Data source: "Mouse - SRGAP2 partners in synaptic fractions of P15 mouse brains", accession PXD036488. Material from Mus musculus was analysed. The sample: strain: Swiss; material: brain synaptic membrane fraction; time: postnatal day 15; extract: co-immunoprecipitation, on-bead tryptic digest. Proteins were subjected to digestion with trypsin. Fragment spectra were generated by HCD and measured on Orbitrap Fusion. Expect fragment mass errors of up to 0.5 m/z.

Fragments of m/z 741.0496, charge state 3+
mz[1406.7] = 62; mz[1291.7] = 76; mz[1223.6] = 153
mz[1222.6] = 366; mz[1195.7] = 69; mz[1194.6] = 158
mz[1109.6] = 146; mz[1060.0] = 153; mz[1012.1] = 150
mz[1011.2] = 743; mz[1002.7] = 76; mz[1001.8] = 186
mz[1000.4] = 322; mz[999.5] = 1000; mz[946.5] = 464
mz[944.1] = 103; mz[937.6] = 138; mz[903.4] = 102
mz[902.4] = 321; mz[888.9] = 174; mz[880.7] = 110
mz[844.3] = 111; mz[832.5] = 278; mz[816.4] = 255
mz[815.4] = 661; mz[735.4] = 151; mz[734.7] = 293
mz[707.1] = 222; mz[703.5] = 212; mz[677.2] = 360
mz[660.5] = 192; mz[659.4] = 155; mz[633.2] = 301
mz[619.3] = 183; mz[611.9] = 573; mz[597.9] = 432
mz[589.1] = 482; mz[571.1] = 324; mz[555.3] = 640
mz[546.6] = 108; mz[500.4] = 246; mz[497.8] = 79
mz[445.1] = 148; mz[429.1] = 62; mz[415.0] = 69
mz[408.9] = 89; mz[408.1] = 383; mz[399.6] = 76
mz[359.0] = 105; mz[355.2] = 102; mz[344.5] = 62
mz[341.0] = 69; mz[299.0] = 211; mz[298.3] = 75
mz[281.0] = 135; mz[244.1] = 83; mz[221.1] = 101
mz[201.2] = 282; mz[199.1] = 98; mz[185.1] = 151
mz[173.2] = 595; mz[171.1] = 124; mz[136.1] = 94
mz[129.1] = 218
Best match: SIEDLHRGSNLPSPVGNSVSR
Estimated confidence: confident
Modified residues: none; Formula: C92H153N31O33; Theoretical neutral mass: 2220.1247 Da; Precursor mass error: +1.0 ppm; Explained intensity: 59%; Bonds covered: 9 of 20; Source protein: Formin-like protein 2 (Fmnl2, A2APV2); Taxon: Mus musculus; Neutral mass: 2220.127 Da
Peak annotations:
173.2 a2
201.2 b2
244.1 y2-H2O
408.1 y8 2+ or b11 3+
445.1 b4
500.4 y10 2+
555.3 b10 2+
611.9 b11 2+
619.3 y6
660.5 b12 2+
815.4 y8
816.4 y8 isotope
832.5 y16 2+
888.9 y17 2+
902.4 y9
903.4 y9 isotope
937.6 y18-H2O 2+
946.5 y18 2+
999.5 y10
1000.4 y10 isotope
1011.2 y19 2+
1109.6 b10
1222.6 b11
1223.6 b11 isotope
1291.7 a12
1406.7 b13